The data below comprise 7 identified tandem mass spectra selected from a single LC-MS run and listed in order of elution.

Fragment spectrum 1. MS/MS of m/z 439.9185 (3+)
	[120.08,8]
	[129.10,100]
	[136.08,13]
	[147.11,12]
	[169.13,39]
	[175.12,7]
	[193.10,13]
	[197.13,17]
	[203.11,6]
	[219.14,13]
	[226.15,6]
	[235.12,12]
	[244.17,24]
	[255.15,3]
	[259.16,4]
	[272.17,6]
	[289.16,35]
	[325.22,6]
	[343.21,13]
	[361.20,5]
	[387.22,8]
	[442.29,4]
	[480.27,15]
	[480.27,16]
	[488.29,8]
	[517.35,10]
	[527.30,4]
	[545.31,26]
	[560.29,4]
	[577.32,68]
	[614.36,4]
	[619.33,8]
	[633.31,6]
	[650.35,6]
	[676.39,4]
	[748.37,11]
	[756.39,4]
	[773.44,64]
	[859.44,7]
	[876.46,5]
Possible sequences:
- GYKPVPVPHAPR (confidence 0.99)
Neutral mass: 1316.734 Da
Annotation: 136.08 [imm(Y)] | 169.13 [int. PV-CO] | 175.12 [y1] | 193.10 [a2] | 197.13 [int. PV] | 235.12 [int. PH] | 255.15 [y2-NH3] | 272.17 [y2] | 289.16 [y5++] | 343.21 [y3] | 387.22 [y7++] | 480.27 [y4] | 488.29 [int. YKPV] | 527.30 [b5-H2O] | 545.31 [b5] | 560.29 [y5-NH3] | 577.32 [y5] | 676.39 [y6] | 773.44 [y7]

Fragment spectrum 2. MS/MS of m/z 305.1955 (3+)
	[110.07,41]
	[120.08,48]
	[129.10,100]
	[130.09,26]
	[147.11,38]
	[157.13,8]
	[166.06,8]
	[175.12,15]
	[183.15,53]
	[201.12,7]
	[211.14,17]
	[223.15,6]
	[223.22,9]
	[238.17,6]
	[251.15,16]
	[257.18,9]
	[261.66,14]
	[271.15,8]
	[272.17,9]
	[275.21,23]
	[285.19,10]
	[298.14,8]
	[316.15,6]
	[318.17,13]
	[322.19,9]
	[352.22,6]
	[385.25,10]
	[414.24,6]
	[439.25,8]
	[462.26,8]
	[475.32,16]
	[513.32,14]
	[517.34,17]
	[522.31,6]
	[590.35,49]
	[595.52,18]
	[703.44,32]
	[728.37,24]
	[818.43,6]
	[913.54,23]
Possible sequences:
- PILDSIKK (confidence 0.85)
- anything else (confidence 0.15)
Neutral mass: 912.565 Da
Annotation: 129.10 [y1-H2O] | 130.09 [y1-NH3] | 147.11 [y1] | 183.15 [a2] | 211.14 [b2] | 238.17 [y4++] | 275.21 [y2] | 298.14 [int. LDS-H2O] | 316.15 [int. LDS] | 352.22 [y6++] | 439.25 [b4] | 475.32 [y4] | 590.35 [y5] | 703.44 [y6]

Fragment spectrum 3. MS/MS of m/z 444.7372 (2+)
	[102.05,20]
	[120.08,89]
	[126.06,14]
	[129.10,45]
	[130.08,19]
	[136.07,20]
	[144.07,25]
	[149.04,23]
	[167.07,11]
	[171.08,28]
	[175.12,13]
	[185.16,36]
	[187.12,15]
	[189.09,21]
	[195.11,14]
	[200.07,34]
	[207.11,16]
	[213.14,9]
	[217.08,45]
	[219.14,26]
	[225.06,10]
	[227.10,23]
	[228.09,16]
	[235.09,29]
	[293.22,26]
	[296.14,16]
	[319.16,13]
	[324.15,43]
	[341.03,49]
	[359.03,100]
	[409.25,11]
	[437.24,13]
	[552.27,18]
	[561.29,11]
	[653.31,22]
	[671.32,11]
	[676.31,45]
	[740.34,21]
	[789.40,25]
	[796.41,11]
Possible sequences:
- VLDIEGDK (confidence 0.90)
Neutral mass: 887.460 Da
Annotation: 102.05 [imm(E)] | 319.16 [y3] | 561.29 [y5] | 676.31 [y6] | 789.40 [y7]

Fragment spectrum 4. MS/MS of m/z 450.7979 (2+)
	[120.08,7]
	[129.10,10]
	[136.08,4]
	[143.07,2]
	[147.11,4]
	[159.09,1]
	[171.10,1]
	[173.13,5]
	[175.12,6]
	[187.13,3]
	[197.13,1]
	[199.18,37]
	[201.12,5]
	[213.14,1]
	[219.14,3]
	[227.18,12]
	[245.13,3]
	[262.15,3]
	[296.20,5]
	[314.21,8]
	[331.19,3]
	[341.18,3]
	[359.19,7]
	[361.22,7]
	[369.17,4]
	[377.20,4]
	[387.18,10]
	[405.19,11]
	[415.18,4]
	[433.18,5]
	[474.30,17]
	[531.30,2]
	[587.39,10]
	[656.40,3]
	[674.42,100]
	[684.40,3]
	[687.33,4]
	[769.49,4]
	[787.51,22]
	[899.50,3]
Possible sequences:
- ILSILVSR (confidence 0.99)
Neutral mass: 899.581 Da
Annotation: 175.12 [y1] | 199.18 [a2] | 227.18 [b2] | 245.13 [y2-NH3] | 262.15 [y2] | 296.20 [b3-H2O] | 314.21 [b3] | 361.22 [y3] | 474.30 [y4] | 587.39 [y5] | 656.40 [y6-H2O] | 674.42 [y6] | 769.49 [y7-H2O] | 787.51 [y7]

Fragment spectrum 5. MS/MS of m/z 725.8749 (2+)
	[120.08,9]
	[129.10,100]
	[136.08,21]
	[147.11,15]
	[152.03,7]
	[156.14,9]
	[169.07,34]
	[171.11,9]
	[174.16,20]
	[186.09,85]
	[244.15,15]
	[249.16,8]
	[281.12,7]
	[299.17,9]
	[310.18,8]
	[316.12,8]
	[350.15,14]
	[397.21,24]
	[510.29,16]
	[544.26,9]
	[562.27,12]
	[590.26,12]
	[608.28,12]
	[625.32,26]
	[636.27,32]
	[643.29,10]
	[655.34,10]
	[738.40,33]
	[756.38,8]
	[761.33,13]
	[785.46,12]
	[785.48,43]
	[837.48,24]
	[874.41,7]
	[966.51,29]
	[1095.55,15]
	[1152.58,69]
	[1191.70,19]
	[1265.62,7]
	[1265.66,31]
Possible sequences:
- GQLGEEVIDISYK (confidence 0.99)
Neutral mass: 1449.735 Da
Annotation: 136.08 [imm(Y)] | 147.11 [y1] | 171.11 [int. LG] | 186.09 [b2] | 299.17 [b3] | 310.18 [y2] | 397.21 [y3] | 510.29 [y4] | 625.32 [y5] | 738.40 [y6] | 837.48 [y7] | 966.51 [y8] | 1095.55 [y9] | 1152.58 [y10] | 1265.66 [y11]

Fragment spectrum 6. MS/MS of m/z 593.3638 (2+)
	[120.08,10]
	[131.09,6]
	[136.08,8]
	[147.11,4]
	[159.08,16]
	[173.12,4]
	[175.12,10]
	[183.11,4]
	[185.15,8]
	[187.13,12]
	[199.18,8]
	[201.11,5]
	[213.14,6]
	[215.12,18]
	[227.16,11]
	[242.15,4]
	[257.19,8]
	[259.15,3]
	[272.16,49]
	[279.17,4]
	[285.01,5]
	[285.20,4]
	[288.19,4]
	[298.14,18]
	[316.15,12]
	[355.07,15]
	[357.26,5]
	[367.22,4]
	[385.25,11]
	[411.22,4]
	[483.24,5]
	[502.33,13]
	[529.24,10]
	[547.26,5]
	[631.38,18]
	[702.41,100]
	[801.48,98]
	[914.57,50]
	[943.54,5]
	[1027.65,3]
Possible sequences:
- TGLLVAETLLR (confidence 0.99)
Neutral mass: 1184.713 Da
Annotation: 159.08 [b2] | 175.12 [y1] | 272.16 [b3] | 385.25 [b4] | 631.38 [y5] | 702.41 [y6] | 801.48 [y7] | 914.57 [y8] | 1027.65 [y9]

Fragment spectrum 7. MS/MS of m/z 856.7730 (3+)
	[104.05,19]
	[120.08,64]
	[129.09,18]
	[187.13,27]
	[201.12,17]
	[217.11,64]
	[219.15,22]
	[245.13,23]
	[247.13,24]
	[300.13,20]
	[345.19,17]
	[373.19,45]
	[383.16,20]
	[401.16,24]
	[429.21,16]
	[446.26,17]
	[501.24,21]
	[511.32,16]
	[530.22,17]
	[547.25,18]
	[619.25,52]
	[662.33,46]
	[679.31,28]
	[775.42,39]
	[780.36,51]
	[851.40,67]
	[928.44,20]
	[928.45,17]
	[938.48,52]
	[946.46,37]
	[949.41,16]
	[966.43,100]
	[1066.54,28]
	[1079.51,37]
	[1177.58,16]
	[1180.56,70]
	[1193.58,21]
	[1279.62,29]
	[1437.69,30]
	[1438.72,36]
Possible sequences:
- FVANDVQTALAPFQQYITDAEVK (confidence 0.90)
Neutral mass: 2567.297 Da
Annotation: 120.08 [imm(F)] | 373.19 [int. PFQ] | 446.26 [y4] | 501.24 [int. PFQQ] | 530.22 [b5-NH3] | 547.25 [b5] | 662.33 [y6] | 775.42 [y7] | 928.45 [b9-H2O] | 938.48 [y8] | 946.46 [b9] | 1066.54 [y9] | 1177.58 [y10-NH3] | 1438.72 [y12]

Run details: Proteolytic enzyme: trypsin.